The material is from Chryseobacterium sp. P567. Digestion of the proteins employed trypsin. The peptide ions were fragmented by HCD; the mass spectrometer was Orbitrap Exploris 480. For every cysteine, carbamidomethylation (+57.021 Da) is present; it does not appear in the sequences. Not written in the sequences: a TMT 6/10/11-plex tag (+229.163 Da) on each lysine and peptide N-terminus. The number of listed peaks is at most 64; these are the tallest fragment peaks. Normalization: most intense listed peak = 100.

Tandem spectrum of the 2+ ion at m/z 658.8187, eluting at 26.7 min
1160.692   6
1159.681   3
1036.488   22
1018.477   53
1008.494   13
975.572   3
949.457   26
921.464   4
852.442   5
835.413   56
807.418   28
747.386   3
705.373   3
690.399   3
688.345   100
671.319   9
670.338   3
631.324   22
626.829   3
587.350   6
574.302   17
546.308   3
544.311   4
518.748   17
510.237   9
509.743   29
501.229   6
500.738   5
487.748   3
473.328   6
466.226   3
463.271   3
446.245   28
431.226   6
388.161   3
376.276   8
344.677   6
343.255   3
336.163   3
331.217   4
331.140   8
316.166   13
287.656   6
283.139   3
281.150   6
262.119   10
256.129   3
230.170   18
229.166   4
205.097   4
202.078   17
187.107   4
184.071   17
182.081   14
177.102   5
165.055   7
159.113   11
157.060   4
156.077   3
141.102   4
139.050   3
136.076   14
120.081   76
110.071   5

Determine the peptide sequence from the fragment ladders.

The precursor m/z of 658.8187 at charge 2+ translates to a neutral mass of 1315.623 Da.

Reading the b ions from the N-terminus, with a proton (1.007) as the start:
b1 331.217: +330.210 = T with the terminal +229.16
b2 446.245: +115.028 = D
b3 574.302: +128.057 = Q
b4 631.324: +57.022 = G
b5 688.345: +57.021 = G
b6 835.413: +147.068 = F
b7 949.457: +114.044 = N
b8 1036.488: +87.031 = S
The last b ion falls 262.13 short of MH+ minus water, which corresponds to a gap consistent with V + Y

Putting the steps together: TDQGGFNS<262.13>. This is not a full sequence.

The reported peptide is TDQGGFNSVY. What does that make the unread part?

262.13: VY, 262.132 by calculation
Whole peptide: calculated 1315.625 Da, measured 1315.623.

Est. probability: 99%
Peak annotations:
imm F	120.081
imm Y	136.076
int. SV-28	159.113
int. GF-28	177.102
y1	182.081
int. SV	187.107
int. GF	205.097
tag ion	230.170
int. FN	262.119
y2	281.150
b1	331.217
b2	446.245
a3	546.308
b3	574.302
b4	631.324
b5-18	670.338
b5-17	671.319
b5	688.345
a6	807.418
b6	835.413
a7	921.464
b7	949.457
a8	1008.494
b8-18	1018.477
b8	1036.488